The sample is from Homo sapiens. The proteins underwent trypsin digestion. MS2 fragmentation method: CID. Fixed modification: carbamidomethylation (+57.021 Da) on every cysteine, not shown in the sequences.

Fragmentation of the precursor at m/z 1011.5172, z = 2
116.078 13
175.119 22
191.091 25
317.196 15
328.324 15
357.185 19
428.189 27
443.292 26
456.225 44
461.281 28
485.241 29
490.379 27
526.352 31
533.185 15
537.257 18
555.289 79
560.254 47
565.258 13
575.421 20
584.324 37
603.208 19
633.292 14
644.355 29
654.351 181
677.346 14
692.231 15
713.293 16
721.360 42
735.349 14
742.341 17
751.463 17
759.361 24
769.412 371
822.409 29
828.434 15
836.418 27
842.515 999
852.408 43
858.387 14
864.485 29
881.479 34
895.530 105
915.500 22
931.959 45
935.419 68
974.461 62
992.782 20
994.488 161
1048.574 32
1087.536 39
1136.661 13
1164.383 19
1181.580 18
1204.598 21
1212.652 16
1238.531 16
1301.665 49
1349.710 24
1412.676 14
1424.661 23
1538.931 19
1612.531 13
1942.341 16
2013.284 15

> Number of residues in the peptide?
18 residues long.

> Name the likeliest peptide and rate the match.
VQEQVHTLLSQDQAQAAR [0.99]

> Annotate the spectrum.
175.12 is y1, 317.20 is y3, 485.24 is b4, 644.36 is y6, 721.36 is b6, 742.34 is y7-NH3, 759.36 is y7, 769.41 is y14^2, 822.41 is b7, 974.46 is y9, 1048.57 is b9, 1087.54 is y10, 1301.67 is y12

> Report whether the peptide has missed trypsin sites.
Missed cleavages: none.

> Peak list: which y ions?
y1, y3, y6, y7, y9, y10, y12 and y14.

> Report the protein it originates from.
Cytoskeleton-associated protein 4 (CKAP4, Q07065), residues 506 to 523.

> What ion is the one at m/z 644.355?
The peak at m/z 644.355 comes from y6, that is, the last 6 residues (QAQAAR), charge 1+.